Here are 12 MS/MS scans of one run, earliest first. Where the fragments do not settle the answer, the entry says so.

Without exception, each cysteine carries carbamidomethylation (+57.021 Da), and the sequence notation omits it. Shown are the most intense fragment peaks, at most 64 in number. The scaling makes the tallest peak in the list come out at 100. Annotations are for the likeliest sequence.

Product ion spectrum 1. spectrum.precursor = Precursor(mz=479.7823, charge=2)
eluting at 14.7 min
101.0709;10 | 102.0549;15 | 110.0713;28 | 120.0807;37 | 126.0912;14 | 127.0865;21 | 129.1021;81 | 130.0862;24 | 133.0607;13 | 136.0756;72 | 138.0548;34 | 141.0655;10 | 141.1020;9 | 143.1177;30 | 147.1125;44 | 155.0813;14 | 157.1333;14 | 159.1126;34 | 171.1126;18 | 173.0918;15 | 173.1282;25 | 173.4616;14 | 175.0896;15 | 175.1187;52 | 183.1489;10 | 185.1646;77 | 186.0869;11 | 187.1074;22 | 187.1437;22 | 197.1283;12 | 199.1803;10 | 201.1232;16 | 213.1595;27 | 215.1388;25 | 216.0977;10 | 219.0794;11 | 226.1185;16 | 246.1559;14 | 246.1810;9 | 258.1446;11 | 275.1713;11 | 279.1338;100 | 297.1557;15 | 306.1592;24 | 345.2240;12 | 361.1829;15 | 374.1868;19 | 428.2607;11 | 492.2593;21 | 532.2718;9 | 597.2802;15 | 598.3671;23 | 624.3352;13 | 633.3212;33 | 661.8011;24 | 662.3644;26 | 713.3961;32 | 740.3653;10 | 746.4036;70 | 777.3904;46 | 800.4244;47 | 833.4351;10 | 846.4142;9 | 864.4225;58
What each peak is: 147.11 [y1 +K] | 275.17 [y2 +Q] | 532.27 [y4 +QE] | 633.32 [y5 +T] | 746.40 [y6 +L] | 213.16 [b2 +LV] | 129.10 [y1-H2O] | 130.09 [y1-NH3] | 258.14 [y2-NH3] | 185.16 [a2] | 101.07 [Q immonium] | 102.05 [E immonium]
Top hit: LVLTQEQK
Match probability: 85%
Alternative assignments: other (prob. 15%)

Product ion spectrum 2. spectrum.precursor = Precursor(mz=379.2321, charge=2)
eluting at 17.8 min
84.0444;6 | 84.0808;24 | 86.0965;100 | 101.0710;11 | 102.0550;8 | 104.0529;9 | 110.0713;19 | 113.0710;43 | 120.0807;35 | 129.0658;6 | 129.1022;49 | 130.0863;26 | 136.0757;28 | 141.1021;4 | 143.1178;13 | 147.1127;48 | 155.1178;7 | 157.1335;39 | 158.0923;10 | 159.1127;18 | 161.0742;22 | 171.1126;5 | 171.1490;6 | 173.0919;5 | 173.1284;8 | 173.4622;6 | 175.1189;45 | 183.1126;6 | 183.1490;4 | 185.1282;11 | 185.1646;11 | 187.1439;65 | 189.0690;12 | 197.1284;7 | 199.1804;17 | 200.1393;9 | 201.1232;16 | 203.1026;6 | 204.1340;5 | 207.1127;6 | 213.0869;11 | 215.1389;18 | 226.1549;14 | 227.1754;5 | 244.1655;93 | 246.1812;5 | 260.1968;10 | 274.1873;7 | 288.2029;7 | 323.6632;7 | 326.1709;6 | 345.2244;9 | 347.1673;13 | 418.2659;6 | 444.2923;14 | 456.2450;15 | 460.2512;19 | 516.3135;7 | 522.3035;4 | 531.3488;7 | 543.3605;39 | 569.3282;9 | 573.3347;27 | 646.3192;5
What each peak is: -
Top hit: not identified

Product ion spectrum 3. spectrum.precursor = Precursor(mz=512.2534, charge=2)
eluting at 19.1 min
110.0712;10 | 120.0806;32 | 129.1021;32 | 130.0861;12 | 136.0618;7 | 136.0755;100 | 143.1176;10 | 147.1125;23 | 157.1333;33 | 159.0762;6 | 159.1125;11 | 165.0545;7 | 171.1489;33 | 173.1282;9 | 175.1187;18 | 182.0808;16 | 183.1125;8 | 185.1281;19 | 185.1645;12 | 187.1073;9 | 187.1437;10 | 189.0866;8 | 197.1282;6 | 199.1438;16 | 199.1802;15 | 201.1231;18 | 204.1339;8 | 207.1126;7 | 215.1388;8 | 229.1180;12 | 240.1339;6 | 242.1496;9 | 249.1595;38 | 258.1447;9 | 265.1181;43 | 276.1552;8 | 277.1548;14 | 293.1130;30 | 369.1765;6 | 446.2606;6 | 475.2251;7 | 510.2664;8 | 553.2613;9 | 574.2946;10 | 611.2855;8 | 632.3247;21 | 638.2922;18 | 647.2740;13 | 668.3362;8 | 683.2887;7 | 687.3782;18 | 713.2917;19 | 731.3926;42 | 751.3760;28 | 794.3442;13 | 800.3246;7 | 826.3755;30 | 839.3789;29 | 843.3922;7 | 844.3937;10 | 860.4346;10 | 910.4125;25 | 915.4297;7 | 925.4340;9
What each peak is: 147.11 [y1 +K] | 276.16 [y2 +E] | 446.26 [y4 +GI] | 632.32 [y6 +GE] | 731.39 [y7 +V] | 860.43 [y8 +E] | 293.11 [b2 +YE] | 129.10 [y1-H2O] | 130.09 [y1-NH3] | 258.14 [y2-H2O] | 265.12 [a2] | 136.08 [Y immonium]
Top hit: YEVGEGIEK
Match probability: 90%

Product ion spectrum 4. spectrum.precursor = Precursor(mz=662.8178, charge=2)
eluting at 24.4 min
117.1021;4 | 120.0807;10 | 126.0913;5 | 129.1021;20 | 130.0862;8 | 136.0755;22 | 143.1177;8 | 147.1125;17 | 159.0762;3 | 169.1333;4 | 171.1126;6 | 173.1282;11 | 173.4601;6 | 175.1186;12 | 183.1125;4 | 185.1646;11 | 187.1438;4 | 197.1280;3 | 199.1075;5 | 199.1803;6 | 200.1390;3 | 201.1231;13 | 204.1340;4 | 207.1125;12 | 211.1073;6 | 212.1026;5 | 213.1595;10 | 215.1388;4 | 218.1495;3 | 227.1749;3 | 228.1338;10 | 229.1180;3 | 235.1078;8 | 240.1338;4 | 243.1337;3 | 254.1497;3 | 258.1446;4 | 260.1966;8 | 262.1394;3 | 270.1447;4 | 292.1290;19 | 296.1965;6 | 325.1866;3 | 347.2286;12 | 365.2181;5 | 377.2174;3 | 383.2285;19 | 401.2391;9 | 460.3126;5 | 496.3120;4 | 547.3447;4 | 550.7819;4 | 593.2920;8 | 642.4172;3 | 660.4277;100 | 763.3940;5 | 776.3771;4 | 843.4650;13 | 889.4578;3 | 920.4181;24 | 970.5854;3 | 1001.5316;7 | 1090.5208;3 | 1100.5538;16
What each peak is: 147.11 [y1 +K] | 1090.52 [y10] | 235.11 [b2 +AY] | 292.13 [b3 +G] | 129.10 [y1-H2O] | 130.09 [y1-NH3] | 258.14 [y2-H2O] | 207.11 [a2] | 136.08 [Y immonium]
Top hit: AYGLPTSTEEEK
Match probability: 75%
Alternative assignments: other (prob. 25%)

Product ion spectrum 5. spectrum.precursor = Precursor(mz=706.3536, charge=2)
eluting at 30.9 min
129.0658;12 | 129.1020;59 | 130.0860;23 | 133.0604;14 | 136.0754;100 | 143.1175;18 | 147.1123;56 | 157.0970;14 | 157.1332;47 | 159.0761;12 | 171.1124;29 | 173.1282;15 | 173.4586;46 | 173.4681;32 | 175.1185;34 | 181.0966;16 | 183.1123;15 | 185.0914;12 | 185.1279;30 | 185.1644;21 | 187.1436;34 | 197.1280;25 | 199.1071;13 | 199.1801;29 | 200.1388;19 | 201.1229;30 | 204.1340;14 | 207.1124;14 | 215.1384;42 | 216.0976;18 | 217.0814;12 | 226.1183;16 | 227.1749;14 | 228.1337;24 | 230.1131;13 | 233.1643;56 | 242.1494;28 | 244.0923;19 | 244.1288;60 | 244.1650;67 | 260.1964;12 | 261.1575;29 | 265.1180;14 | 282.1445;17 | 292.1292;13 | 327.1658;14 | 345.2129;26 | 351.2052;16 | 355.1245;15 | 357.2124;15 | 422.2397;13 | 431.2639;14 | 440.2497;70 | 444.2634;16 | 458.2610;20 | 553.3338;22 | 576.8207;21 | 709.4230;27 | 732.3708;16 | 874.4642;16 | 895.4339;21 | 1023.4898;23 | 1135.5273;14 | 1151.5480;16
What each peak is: -
Top hit: unidentified

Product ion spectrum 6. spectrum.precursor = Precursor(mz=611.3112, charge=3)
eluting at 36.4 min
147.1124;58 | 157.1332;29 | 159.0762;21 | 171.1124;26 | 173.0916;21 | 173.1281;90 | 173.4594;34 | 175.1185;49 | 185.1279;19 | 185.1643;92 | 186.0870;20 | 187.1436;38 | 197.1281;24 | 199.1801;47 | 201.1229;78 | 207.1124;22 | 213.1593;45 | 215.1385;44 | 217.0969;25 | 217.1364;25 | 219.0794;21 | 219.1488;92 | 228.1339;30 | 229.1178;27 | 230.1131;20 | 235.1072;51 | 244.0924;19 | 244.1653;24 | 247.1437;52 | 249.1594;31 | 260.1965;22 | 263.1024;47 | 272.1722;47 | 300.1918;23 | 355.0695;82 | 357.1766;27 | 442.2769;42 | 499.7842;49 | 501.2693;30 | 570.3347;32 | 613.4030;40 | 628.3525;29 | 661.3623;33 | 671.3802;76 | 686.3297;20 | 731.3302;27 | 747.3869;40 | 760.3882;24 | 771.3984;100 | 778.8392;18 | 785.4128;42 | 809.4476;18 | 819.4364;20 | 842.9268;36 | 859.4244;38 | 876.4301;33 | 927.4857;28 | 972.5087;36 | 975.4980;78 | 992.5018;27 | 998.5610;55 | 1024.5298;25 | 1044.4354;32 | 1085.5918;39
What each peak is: 175.12 [y1 +R] | 272.17 [y2 +P] | 731.33 [y6] | 859.42 [y7 +K] | 972.51 [y8 +I] | 1085.59 [y9 +I] | 628.35 [y11^2 +AV] | 785.41 [y14^2 +ENA] | 842.93 [y15^2 +D] | 263.10 [b2 +FD] | 235.11 [a2]
Top hit: FDENAAVIIKDDQTPR
Match probability: 90%
Alternative assignments: FDENAAVIIKEDNTPR (prob. 5%)
The fragments do not clearly separate these candidates.

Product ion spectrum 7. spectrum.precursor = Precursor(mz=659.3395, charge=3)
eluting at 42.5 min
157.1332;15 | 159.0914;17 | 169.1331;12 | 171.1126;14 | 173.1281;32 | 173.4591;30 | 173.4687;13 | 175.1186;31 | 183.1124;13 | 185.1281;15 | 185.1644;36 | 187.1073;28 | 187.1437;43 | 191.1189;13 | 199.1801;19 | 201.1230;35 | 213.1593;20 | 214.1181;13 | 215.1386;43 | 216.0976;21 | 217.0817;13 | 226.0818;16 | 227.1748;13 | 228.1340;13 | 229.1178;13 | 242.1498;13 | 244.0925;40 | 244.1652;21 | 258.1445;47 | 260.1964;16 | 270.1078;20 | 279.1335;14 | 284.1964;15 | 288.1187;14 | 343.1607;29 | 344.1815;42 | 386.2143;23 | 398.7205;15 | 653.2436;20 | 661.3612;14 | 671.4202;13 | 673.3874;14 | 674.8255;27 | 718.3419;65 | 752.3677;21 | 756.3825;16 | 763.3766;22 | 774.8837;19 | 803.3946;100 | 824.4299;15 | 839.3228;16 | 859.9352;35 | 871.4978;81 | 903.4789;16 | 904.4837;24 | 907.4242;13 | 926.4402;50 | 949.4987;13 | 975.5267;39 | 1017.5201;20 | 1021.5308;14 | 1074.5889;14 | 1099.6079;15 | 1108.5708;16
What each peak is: 175.12 [y1 +R] | 674.83 [y13^2] | 718.34 [y14^2 +S] | 774.88 [y15^2 +I] | 803.39 [y16^2 +G] | 859.94 [y17^2 +L] | 258.14 [b3 +SGL] | 284.20 [int GLL]
Top hit: SGLLGISGVSSDDRDVTAAR
Match probability: 90%

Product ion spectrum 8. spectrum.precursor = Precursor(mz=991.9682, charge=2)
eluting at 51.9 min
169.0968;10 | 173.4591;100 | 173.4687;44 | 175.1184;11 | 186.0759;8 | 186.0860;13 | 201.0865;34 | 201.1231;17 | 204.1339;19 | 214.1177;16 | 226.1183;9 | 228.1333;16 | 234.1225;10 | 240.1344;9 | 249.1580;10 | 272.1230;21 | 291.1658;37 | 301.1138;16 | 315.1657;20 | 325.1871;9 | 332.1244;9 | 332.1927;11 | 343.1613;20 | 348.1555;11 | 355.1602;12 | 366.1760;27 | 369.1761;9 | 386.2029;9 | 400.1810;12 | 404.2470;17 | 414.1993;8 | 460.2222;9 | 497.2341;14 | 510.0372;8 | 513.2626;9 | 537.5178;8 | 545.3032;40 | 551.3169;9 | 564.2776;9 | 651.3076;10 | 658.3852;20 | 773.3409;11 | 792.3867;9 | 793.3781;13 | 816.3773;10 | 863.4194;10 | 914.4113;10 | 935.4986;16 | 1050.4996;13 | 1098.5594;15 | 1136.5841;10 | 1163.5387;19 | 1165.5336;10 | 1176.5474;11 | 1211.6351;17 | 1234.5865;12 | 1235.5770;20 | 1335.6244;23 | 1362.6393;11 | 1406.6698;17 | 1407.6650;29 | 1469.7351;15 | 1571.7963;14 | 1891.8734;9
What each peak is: -
Top hit: unassigned

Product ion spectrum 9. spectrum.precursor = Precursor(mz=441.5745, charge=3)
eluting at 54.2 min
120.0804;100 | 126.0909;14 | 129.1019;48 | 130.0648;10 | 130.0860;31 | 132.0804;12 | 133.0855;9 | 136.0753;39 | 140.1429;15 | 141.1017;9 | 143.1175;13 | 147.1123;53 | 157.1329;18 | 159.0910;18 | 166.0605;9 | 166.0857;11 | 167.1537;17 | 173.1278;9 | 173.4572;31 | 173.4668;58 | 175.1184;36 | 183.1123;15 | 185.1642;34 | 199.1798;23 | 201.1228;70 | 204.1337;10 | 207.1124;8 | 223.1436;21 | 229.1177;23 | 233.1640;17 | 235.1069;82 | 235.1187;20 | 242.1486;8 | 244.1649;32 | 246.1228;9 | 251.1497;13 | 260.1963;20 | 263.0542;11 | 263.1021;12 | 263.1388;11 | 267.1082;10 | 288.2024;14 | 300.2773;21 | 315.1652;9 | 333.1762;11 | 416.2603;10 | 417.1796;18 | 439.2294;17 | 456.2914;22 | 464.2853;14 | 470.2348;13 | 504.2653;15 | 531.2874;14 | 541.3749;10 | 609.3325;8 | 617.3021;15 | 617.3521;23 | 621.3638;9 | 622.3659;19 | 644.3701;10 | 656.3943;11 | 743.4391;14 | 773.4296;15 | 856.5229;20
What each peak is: -
Top hit: no reliable match

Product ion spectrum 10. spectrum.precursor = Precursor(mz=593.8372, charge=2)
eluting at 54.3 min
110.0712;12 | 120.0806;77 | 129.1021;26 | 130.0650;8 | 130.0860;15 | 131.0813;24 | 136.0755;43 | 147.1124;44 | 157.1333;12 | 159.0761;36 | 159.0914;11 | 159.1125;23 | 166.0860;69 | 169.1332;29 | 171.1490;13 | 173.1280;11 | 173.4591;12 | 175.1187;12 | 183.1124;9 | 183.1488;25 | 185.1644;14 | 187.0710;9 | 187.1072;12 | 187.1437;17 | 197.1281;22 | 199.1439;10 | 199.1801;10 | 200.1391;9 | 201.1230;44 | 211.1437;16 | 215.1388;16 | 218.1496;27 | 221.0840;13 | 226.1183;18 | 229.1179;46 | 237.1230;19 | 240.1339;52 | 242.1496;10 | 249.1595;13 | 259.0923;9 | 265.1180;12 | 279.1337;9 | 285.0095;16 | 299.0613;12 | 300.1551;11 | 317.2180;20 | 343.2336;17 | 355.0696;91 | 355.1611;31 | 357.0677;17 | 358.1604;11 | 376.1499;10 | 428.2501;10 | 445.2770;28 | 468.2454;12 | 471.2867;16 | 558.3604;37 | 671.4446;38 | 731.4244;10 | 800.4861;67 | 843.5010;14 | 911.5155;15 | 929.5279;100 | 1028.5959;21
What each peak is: 147.11 [y1 +K] | 317.22 [y3 +IG] | 671.44 [y7] | 800.49 [y8 +E] | 1028.60 [y10 +DL] | 159.08 [b2 +GT] | 129.10 [y1-H2O] | 130.09 [y1-NH3] | 187.11 [y2-NH3] | 131.08 [a2]
Top hit: GTDLEALVAIGK
Match probability: 70%
Alternative assignments: other (prob. 30%)

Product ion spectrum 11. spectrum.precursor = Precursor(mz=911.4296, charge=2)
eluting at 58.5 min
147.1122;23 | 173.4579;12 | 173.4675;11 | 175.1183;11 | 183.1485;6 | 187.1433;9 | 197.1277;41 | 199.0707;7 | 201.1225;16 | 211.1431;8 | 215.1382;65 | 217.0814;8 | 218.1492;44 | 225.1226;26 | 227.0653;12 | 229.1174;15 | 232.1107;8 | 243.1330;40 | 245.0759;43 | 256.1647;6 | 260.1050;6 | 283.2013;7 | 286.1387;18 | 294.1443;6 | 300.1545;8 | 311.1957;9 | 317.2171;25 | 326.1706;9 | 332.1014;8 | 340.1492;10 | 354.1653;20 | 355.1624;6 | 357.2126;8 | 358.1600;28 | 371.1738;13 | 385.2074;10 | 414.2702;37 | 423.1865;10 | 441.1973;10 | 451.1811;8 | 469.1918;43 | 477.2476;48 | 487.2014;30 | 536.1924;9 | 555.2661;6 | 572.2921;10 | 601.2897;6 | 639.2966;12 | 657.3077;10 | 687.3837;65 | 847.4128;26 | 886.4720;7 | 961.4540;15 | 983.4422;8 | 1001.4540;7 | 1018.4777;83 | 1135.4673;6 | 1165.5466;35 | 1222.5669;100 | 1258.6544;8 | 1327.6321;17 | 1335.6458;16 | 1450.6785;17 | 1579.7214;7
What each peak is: 147.11 [y1 +K] | 218.15 [y2 +A] | 1165.55 [y11] | 1222.57 [y12 +G] | 1335.65 [y13 +L] | 1450.68 [y14 +D] | 1579.72 [y15 +E] | 243.13 [b2 +LE] | 487.20 [b4 +ED] | 657.31 [b6 +LG] | 201.12 [y2-NH3] | 225.12 [b2-H2O] | 354.17 [b3-H2O] | 469.19 [b4-H2O] | 639.30 [b6-H2O] | 215.14 [a2] | 217.08 [int ED-CO] | 227.07 [int ED-H2O] | 229.12 [int DL] | 245.08 [int ED] | 286.14 [int DLG] | 300.15 [int LGE] | 340.15 [int EDL-H2O] | 358.16 [int EDL]
Top hit: LEEDLGEIM(ox)ANATNSAK
Match probability: 45%
Alternative assignments: LEELDGEIM(ox)ANATNSAK (prob. 25%); other (prob. 30%)
The peaks leave doubt about the order of one residue pair.

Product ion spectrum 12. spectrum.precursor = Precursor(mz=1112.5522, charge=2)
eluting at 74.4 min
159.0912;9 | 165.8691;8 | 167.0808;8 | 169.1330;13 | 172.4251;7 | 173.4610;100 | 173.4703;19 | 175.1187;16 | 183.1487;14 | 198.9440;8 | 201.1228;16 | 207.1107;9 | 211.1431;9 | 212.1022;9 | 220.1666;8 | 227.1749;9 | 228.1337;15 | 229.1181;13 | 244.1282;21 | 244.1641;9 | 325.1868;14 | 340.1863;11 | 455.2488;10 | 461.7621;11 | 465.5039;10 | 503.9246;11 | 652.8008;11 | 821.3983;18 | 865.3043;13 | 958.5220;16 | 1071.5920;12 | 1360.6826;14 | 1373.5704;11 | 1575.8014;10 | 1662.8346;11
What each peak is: -
Top hit: unknown

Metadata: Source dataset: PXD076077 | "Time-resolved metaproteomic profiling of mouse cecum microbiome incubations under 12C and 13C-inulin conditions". The protease used was trypsin. Acquisition details: instrument Orbitrap Fusion, fragmentation HCD.